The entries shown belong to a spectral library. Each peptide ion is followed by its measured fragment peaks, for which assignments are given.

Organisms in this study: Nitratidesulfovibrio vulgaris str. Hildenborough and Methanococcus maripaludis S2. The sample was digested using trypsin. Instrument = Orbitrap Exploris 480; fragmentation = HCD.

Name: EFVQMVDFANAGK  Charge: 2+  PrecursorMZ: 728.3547
#1 m=101.071 h=19 Imm-Q
#2 m=102.055 h=6 a1
#3 m=110.072 h=15
#4 m=117.103 h=8
#5 m=120.081 h=28 Imm-F
#6 m=129.103 h=36 y1-H2O
#7 m=130.087 h=5 y1-NH3
#8 m=136.076 h=11
#9 m=143.082 h=7
#10 m=147.113 h=9 y1
#11 m=157.134 h=5
#12 m=175.120 h=11
#13 m=185.129 h=4
#14 m=186.089 h=5 AN internal
#15 m=204.135 h=14 y2
#16 m=219.150 h=5
#17 m=228.135 h=35 VQ internal
#18 m=231.114 h=20
#19 m=249.124 h=73 a2
#20 m=259.109 h=20 b2-H2O
#21 m=260.108 h=8 QM internal
#22 m=275.173 h=16 y3
#23 m=277.119 h=78 b2
#24 m=288.204 h=5
#25 m=330.183 h=12
#26 m=358.177 h=26 b3-H2O
#27 m=372.190 h=6 y4-NH3
#28 m=375.204 h=13 FVQ internal
#29 m=376.189 h=14 b3
#30 m=389.216 h=25 y4
#31 m=393.215 h=4
#32 m=406.185 h=4
#33 m=414.272 h=5
#34 m=457.175 h=8
#35 m=460.254 h=23 y5
#36 m=486.237 h=20 b4-H2O
#37 m=504.244 h=11 b4
#38 m=519.217 h=8
#39 m=531.757 h=21 y10-H2O²⁺
#40 m=590.297 h=6 y11²⁺
#41 m=607.322 h=39 y6
#42 m=617.274 h=7 b5-H2O
#43 m=618.286 h=7
#44 m=635.282 h=5
#45 m=695.397 h=4
#46 m=705.318 h=5 y7-NH3
#47 m=719.347 h=6 p-H2O²⁺
#48 m=722.349 h=69 y7
#49 m=749.328 h=5
#50 m=821.419 h=78 y8
#51 m=860.361 h=6
#52 m=908.462 h=7
#53 m=935.439 h=6 y9-NH3
#54 m=952.460 h=100 y9
#55 m=963.463 h=4
#56 m=1045.484 h=4
#57 m=1054.478 h=7
#58 m=1062.511 h=9 y10-H2O
#59 m=1063.493 h=47 y10-NH3
#60 m=1080.520 h=45 y10
#61 m=1144.557 h=5
#62 m=1153.555 h=4
#63 m=1179.589 h=19 y11
#64 m=1180.577 h=8
P(correct): 99%

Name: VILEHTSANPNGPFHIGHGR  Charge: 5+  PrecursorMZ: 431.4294
#1 m=110.072 h=48 Imm-H
#2 m=115.087 h=9
#3 m=120.081 h=41 Imm-F
#4 m=129.103 h=21
#5 m=136.077 h=8
#6 m=143.118 h=8
#7 m=147.113 h=12
#8 m=157.098 h=8
#9 m=159.077 h=9 SA internal
#10 m=173.128 h=8
#11 m=175.121 h=12 y1
#12 m=185.166 h=71 a2
#13 m=212.103 h=14 NP internal
#14 m=213.160 h=25 b2
#15 m=223.156 h=47 HI-CO internal
#16 m=235.120 h=13
#17 m=242.151 h=11
#18 m=247.075 h=9
#19 m=251.151 h=40 HI internal
#20 m=267.110 h=8 EH internal
#21 m=316.183 h=18
#22 m=338.687 h=26 y6²⁺
#23 m=352.844 h=9
#24 m=358.210 h=42
#25 m=361.028 h=8
#26 m=369.203 h=10 y3
#27 m=380.195 h=11 LEH internal
#28 m=391.199 h=33
#29 m=396.874 h=27 y11³⁺
#30 m=412.220 h=11 y7²⁺
#31 m=417.861 h=11
#32 m=422.185 h=14
#33 m=426.222 h=73 y4
#34 m=435.265 h=12
#35 m=457.281 h=22
#36 m=460.748 h=28 y8²⁺
#37 m=489.259 h=63 y9²⁺
#38 m=522.267 h=11
#39 m=528.770 h=31
#40 m=537.767 h=20 y10-NH3²⁺
#41 m=539.307 h=46 y5
#42 m=546.279 h=22 y10²⁺
#43 m=550.265 h=8
#44 m=551.766 h=8
#45 m=552.285 h=8
#46 m=568.277 h=9
#47 m=575.338 h=8
#48 m=586.295 h=60 y11-NH3²⁺
#49 m=594.806 h=21 y11²⁺
#50 m=602.346 h=9
#51 m=611.311 h=100
#52 m=620.343 h=45
#53 m=621.310 h=16
#54 m=631.360 h=15
#55 m=639.311 h=16
#56 m=664.329 h=10
#57 m=676.366 h=26 y6
#58 m=733.424 h=8
#59 m=753.356 h=26
#60 m=790.452 h=10
#61 m=823.427 h=12 y7
#62 m=833.454 h=9 b8-H2O
#63 m=851.462 h=9 b8
#64 m=866.437 h=9
P(correct): 99%

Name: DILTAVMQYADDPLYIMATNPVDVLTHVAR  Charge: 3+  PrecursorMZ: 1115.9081
#1 m=136.076 h=11 Imm-Y
#2 m=173.093 h=7 TA internal
#3 m=175.120 h=12 y1
#4 m=201.124 h=44 a2
#5 m=215.140 h=10 LT internal
#6 m=229.119 h=52 b2
#7 m=246.157 h=17 y2
#8 m=260.107 h=13 MQ internal
#9 m=268.167 h=12
#10 m=272.161 h=11 TAV internal
#11 m=342.204 h=33 b3
#12 m=345.226 h=11 y3
#13 m=374.209 h=11 PLY internal
#14 m=383.194 h=22
#15 m=385.247 h=7 LTAV internal
#16 m=425.241 h=46 b4-H2O
#17 m=443.252 h=29 b4
#18 m=465.164 h=8 YADD internal
#19 m=482.279 h=22
#20 m=487.296 h=8 PLYI internal
#21 m=496.278 h=100 b5-H2O
#22 m=500.276 h=16
#23 m=514.291 h=35 b5
#24 m=553.822 h=7 y10²⁺
#25 m=583.334 h=19 y5
#26 m=585.365 h=9 a6
#27 m=595.349 h=16 b6-H2O
#28 m=613.360 h=48 b6
#29 m=675.300 h=13
#30 m=696.419 h=19 y6
#31 m=724.259 h=7
#32 m=744.401 h=13 b7
#33 m=788.386 h=10
#34 m=795.487 h=25 y7
#35 m=838.363 h=8
#36 m=910.512 h=15 y8
#37 m=951.447 h=7
#38 m=1005.552 h=31 y18²⁺
#39 m=1006.051 h=56 y18²⁺ iso1
#40 m=1035.514 h=9 b9
#41 m=1063.076 h=8
#42 m=1063.567 h=17
#43 m=1064.056 h=10
#44 m=1106.636 h=71 y10
#45 m=1120.586 h=7 y20²⁺
#46 m=1121.078 h=14 y20²⁺ iso1
#47 m=1156.103 h=13 y21²⁺
#48 m=1156.598 h=32 y21²⁺ iso1
#49 m=1220.679 h=28 y11
#50 m=1237.628 h=17 y22²⁺
#51 m=1238.131 h=45 y22²⁺ iso1
#52 m=1293.157 h=17
#53 m=1294.593 h=9
#54 m=1301.660 h=9 y23²⁺
#55 m=1302.161 h=27
#56 m=1321.729 h=28 y12
#57 m=1367.188 h=15 y24²⁺
#58 m=1367.683 h=64
#59 m=1392.769 h=29 y13
#60 m=1417.218 h=25
#61 m=1452.739 h=17
#62 m=1503.258 h=10
#63 m=1523.806 h=34 y14
#64 m=1636.901 h=17 y15
P(correct): 99%

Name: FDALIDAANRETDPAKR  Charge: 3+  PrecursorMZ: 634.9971
#1 m=120.081 h=52 Imm-F
#2 m=129.103 h=2
#3 m=157.134 h=4 AL-CO internal
#4 m=159.076 h=1
#5 m=175.120 h=14 y1
#6 m=185.130 h=2 AL internal
#7 m=191.118 h=3
#8 m=217.099 h=10
#9 m=235.109 h=22 a2
#10 m=235.136 h=2
#11 m=236.157 h=1 y4²⁺
#12 m=263.068 h=1
#13 m=263.104 h=58 b2
#14 m=263.140 h=2
#15 m=288.138 h=1
#16 m=300.157 h=4 DAL internal
#17 m=306.145 h=1 a3
#18 m=334.141 h=58 b3
#19 m=376.190 h=2
#20 m=401.220 h=7
#21 m=402.214 h=2
#22 m=413.239 h=2 DALI internal
#23 m=419.231 h=10 a4
#24 m=447.225 h=10 b4
#25 m=454.279 h=2 y4-NH3
#26 m=471.306 h=100 y4
#27 m=472.393 h=2
#28 m=486.257 h=2
#29 m=532.313 h=2
#30 m=543.788 h=2 y9²⁺
#31 m=579.309 h=7 y10²⁺
#32 m=586.323 h=2
#33 m=606.318 h=2 y11-NH3²⁺
#34 m=614.826 h=30 y11²⁺
#35 m=614.956 h=1
#36 m=663.829 h=3 y12-NH3²⁺
#37 m=672.192 h=2
#38 m=672.339 h=65 y12²⁺
#39 m=719.867 h=2
#40 m=720.373 h=3 y13-NH3²⁺
#41 m=720.872 h=4 y13-NH3²⁺ iso1
#42 m=728.882 h=89 y13²⁺
#43 m=729.242 h=1
#44 m=758.350 h=9
#45 m=776.907 h=2 y14-NH3²⁺
#46 m=785.424 h=40 y14²⁺
#47 m=812.438 h=2
#48 m=812.935 h=2
#49 m=816.415 h=1
#50 m=820.942 h=54 y15²⁺
#51 m=821.142 h=2
#52 m=869.936 h=3 y16-NH3²⁺
#53 m=873.376 h=17
#54 m=878.236 h=1
#55 m=878.457 h=33 y16²⁺
#56 m=986.459 h=21
#57 m=1054.560 h=1
#58 m=1099.548 h=9
#59 m=1100.537 h=6
#60 m=1170.575 h=18
#61 m=1282.638 h=2
#62 m=1285.600 h=7
#63 m=1397.912 h=1
#64 m=1620.869 h=1
P(correct): 99%